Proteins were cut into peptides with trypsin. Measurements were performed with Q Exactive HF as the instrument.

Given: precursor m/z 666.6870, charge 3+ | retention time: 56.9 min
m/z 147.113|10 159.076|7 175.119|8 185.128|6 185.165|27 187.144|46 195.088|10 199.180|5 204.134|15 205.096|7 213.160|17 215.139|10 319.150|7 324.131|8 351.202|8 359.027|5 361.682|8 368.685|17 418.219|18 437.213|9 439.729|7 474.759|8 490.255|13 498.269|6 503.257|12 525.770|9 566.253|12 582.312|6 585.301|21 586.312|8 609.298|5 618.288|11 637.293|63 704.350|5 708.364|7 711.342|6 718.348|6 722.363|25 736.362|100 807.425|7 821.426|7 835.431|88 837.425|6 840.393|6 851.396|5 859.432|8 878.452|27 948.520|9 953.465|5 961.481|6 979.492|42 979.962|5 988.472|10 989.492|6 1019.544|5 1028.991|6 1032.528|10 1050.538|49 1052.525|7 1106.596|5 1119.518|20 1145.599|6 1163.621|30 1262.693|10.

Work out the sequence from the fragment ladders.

The 3+ precursor at m/z 666.6870 corresponds to a neutral mass of 1997.039 Da.

y series, C-terminal end first, starting from the mass of water plus a proton (19.018):
y1 147.113: +128.095 = K
y2 204.134: +57.021 = G
y3 351.202: +147.068 = F
y4 498.269: +147.067 = F
y5 585.301: +87.032 = S
y6 722.363: +137.062 = H
y7 821.426: +99.063 = V
y8 878.452: +57.026 = G
y9 979.492: +101.040 = T
y10 1050.538: +71.046 = A
y11 1163.621: +113.083 = L/I
y12 1262.693: +99.072 = V
Interval from the last y ion to the full peptide (MH+): 735.35 = an unresolved gap

b series read N-terminus first; origin at a proton (1.007):
b2 195.088: +194.081 = a gap consistent with G + H
b3 324.131: +129.043 = E
b4 437.213: +113.082 = L/I
b5 566.253: +129.040 = E
b6 637.293: +71.040 = A
b7 736.362: +99.069 = V
b8 835.431: +99.069 = V
b9 948.520: +113.089 = L/I
b10 1019.544: +71.024 = A

The steps fix <194.081>ELEAVVLATGVHSFFGK, where a mass stands for residues that they leave open. L = Leu or Ile.

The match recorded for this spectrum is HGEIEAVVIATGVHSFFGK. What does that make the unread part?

- HG: calculated 194.080, observed 194.081
Whole peptide: calculated 1997.037 Da, measured 1997.039.

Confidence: firm, 99%
Ion assignments:
m/z 147.113: y1
m/z 159.076: int(TG)
m/z 185.128: int(IA)
m/z 185.165: int(VI-CO)
m/z 195.088: b2
m/z 204.134: y2
m/z 205.096: int(FG)
m/z 213.160: int(VI)
m/z 319.150: b6²⁺
m/z 324.131: b3
m/z 351.202: y3
m/z 361.682: y6²⁺
m/z 368.685: b7²⁺
m/z 418.219: b8²⁺
m/z 437.213: b4
m/z 439.729: y8²⁺
m/z 474.759: b9²⁺
m/z 490.255: y9²⁺
m/z 498.269: y4
m/z 525.770: y10²⁺
m/z 566.253: b5
m/z 582.312: y11²⁺
m/z 585.301: y5
m/z 609.298: a6
m/z 637.293: b6
m/z 704.350: y6-H2O
m/z 708.364: a7
m/z 718.348: b7-H2O
m/z 722.363: y6
m/z 736.362: b7
m/z 821.426: y7
m/z 835.431: b8
m/z 878.452: y8
m/z 948.520: b9
m/z 961.481: y9-H2O
m/z 979.492: y9
m/z 1019.544: b10
m/z 1032.528: y10-H2O
m/z 1050.538: y10
m/z 1145.599: y11-H2O
m/z 1163.621: y11
m/z 1262.693: y12